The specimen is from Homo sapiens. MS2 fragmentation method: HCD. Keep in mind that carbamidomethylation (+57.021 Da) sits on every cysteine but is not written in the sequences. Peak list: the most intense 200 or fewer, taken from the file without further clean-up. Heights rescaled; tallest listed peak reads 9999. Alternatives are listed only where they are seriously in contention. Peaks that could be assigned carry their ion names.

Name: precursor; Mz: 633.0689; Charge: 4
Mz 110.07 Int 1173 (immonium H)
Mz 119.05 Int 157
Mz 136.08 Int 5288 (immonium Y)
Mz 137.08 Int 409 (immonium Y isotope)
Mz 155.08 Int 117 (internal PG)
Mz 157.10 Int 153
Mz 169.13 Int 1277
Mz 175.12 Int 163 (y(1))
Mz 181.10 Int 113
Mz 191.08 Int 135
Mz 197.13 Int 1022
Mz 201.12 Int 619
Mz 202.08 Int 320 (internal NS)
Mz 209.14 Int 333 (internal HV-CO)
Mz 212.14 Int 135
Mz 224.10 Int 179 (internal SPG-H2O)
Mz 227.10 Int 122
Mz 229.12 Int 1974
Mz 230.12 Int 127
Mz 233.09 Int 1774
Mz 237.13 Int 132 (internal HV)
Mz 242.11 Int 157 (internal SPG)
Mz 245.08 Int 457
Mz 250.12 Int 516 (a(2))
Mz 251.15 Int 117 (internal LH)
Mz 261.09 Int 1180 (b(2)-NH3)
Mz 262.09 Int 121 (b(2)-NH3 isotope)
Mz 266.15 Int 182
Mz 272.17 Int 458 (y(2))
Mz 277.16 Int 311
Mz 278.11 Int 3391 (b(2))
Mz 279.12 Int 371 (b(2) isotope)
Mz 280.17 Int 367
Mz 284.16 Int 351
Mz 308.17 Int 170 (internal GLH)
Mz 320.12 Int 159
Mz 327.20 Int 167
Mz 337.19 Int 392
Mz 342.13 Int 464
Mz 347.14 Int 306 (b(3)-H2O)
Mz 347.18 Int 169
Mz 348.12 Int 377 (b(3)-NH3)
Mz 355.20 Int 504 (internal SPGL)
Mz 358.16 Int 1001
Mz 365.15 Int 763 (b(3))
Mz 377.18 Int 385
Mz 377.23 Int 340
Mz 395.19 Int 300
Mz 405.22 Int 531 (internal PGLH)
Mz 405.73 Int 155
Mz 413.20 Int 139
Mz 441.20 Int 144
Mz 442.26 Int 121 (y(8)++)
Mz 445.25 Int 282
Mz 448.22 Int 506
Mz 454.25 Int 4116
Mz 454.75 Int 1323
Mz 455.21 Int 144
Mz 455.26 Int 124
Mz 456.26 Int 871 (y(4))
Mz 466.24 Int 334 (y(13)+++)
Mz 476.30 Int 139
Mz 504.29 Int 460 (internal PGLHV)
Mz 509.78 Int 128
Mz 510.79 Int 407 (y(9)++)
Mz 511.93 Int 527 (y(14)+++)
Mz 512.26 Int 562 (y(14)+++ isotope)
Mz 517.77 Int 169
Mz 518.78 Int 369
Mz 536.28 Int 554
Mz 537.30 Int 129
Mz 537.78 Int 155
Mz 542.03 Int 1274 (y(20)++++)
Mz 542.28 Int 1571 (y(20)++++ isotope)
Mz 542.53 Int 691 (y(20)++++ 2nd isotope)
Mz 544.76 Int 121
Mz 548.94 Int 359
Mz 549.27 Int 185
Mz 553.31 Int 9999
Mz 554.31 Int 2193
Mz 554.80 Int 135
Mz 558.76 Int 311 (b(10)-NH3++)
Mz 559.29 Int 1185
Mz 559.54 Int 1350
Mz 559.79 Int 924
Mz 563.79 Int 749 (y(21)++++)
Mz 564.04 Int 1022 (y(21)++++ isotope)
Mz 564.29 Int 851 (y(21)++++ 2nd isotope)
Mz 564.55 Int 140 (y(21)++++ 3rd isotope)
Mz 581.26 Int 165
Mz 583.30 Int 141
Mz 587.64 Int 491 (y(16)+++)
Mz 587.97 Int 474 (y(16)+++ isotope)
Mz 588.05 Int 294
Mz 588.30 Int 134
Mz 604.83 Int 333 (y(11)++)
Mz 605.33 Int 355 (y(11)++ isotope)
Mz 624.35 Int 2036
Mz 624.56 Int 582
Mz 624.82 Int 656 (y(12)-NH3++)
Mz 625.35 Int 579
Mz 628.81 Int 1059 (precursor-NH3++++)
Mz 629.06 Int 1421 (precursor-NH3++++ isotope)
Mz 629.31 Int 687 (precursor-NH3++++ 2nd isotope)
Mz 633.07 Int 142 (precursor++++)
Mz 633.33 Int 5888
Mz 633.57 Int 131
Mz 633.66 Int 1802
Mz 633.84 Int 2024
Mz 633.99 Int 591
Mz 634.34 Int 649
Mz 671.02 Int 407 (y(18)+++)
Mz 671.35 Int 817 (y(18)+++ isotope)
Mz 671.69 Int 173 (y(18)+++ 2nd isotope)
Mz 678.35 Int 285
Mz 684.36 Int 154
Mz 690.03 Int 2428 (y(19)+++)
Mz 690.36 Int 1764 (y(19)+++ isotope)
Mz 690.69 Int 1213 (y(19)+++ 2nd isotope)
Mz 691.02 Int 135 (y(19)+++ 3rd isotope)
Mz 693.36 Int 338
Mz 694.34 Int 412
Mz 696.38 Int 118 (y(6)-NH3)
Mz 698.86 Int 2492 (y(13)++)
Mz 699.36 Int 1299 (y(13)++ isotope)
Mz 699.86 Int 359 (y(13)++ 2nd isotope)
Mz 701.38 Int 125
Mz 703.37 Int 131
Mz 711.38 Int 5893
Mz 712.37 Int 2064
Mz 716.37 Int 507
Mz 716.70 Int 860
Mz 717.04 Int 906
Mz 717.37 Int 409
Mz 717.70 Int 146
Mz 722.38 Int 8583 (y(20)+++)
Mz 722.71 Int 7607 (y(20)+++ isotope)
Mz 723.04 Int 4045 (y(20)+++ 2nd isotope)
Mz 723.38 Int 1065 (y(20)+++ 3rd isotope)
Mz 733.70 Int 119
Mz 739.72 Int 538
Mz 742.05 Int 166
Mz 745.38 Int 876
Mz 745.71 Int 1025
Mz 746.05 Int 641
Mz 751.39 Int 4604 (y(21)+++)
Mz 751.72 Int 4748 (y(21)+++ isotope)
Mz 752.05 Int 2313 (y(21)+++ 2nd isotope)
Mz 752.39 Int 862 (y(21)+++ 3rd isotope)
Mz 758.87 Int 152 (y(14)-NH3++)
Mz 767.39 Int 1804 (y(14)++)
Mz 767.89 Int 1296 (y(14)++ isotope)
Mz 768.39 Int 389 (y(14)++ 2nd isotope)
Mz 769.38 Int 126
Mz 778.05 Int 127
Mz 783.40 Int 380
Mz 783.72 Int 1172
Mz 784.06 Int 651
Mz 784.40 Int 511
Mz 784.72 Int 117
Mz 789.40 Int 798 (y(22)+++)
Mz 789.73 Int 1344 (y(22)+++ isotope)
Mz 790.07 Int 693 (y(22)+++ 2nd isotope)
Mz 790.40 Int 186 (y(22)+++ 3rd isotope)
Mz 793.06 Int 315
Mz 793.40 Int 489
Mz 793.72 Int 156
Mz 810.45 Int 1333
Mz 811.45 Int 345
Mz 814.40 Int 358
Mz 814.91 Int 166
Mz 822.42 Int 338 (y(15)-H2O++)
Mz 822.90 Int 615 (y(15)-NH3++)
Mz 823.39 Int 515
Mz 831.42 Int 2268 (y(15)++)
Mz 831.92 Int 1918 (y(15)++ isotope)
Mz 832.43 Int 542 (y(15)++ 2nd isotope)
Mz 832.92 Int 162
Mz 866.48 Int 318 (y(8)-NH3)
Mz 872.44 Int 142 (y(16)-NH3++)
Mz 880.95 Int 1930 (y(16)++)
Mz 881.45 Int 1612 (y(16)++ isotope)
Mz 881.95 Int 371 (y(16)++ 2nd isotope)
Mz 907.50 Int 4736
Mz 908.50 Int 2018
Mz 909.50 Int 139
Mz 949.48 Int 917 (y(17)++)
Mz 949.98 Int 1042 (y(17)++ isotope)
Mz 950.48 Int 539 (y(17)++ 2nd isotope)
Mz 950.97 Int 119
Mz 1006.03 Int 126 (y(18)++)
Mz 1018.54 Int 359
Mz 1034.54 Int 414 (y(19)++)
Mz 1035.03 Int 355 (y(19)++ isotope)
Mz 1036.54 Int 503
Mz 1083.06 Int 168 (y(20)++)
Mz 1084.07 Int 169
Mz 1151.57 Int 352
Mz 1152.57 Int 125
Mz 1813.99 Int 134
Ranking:
  YNSPGLHVQHMGTSHGITRPSPR, 0.99
PTMs: none
Elemental formula: C108H169N37O32S
Theoretical neutral mass: 2528.2455 Da
Precursor error: +0.4 ppm
Intensity explained: 54%
From protein: Coiled-coil domain-containing protein 6 (CCDC6, Q16204)
Species: Homo sapiens
Precursor neutral mass: 2528.246 Da